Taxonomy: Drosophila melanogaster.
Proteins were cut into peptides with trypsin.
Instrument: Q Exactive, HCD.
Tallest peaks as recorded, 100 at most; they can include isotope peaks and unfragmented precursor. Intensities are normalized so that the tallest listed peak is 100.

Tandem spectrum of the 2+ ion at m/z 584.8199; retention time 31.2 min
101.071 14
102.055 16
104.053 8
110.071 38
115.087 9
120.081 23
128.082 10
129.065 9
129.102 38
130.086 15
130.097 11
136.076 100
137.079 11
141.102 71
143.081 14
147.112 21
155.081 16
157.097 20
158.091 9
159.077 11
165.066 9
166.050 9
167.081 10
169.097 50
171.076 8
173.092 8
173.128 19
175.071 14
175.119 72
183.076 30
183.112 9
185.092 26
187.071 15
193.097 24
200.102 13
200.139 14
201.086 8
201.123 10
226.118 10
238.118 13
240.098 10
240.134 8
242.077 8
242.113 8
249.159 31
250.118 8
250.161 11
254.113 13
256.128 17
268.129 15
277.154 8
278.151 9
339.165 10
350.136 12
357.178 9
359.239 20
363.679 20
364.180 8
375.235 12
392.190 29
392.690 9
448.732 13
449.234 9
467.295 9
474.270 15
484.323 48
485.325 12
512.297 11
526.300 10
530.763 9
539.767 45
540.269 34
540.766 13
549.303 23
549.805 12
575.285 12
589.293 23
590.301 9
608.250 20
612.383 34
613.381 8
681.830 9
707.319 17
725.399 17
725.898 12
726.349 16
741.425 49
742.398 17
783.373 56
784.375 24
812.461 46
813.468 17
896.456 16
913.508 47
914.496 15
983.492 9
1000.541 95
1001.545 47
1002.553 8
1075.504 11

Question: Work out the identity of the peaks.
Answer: 175.119 [y1+ +R], 484.323 [y4+ +PLV], 612.383 [y5+ +Q], 741.425 [y6+ +E], 812.461 [y7+ +A], 913.508 [y8+ +T], 1000.541 [y9+ +S], 549.303 [y10++ +P], 169.097 [b2+ +AP], 256.128 [b3+ +S], 357.178 [b4+ +T], 158.091 [y1-NH3+], 467.295 [y4-NH3+], 238.118 [b3-H2O+], 339.165 [b4-H2O+], 141.102 [a2+], 101.071 [imm Q], 102.055 [imm E], 485.325 [y4+ isotope], 549.805 [y10++ isotope], 613.381 [y5+ isotope], 813.468 [y7+ isotope], 1001.545 [y9+ isotope], 1002.553 [y9+ 2nd isotope]

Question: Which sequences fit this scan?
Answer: APSTAEQPLVR, 0.99

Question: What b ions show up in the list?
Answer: b2, b3 and b4.

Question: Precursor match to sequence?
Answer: Using the theoretical m/z of 584.8197, one obtains an error of +0.4 ppm.

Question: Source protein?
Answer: LD25466p (Dmel\CG5776, Q9VK63), residues 107 to 117.

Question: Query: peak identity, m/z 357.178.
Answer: What appears at m/z 357.178 is b4+, namely the first 4 residues (APST), charge 1+.